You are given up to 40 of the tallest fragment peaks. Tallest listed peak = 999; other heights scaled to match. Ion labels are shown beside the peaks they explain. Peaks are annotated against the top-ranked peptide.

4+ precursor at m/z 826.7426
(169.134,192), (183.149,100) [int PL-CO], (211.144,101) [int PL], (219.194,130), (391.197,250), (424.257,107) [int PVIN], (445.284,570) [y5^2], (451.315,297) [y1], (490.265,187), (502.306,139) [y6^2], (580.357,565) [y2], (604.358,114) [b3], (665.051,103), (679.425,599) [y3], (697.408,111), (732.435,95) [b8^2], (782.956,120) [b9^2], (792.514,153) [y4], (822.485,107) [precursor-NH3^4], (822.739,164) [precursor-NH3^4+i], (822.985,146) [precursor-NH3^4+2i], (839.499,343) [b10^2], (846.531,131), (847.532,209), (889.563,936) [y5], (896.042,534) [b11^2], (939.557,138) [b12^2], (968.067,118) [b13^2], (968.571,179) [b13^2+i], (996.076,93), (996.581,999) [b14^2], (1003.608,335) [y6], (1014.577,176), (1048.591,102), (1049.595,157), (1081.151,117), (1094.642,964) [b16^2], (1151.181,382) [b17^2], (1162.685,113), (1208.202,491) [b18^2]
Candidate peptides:
* (itraq8)-DIALANK(itraq8)ETLISGGPVINPLVEK(itraq8) | 0.99
Formula: C128[13C]21H255N36[15N]3O43; Matched intensity: 81%; Residues whose order the peaks leave open: D1-A3, L4-E8, P15-V16

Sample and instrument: The sample was obtained from Phaeodactylum tricornutum. Conditions of this sample: material: cells. Enzymatic digestion was performed using trypsin. Measured on LTQ Orbitrap Velos.